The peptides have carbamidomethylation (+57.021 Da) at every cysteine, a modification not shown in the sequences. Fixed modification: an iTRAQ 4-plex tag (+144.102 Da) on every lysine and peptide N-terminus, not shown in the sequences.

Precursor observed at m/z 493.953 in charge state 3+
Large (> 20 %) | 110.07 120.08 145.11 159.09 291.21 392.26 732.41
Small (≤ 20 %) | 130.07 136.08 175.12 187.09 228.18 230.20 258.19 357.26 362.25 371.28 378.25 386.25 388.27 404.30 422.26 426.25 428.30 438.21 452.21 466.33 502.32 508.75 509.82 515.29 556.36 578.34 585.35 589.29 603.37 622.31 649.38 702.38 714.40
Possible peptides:
- LLMTEVAWTK (confidence 0.99)
Modifications: only the fixed ones; Share of listed intensity explained: 53%; Protein: Insulin-degrading enzyme (Ide, Q9JHR7); Residues the ladder does not order: none
Identified fragments:
145.11,whole tag
159.09,immonium W
230.20,a1
258.19,b1
291.21,y1
371.28,b2
392.26,y2
502.32,b3
578.34,y3
585.35,b4-H2O
603.37,b4
649.38,y4
714.40,b5-H2O
732.41,b5

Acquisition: organism=Mus musculus. Recorded for this sample: material: sperm; itraq mix: Cmtm4 knockout and wild type. Enzymatic digestion was performed using trypsin. Mass spectrometer used: Q Exactive.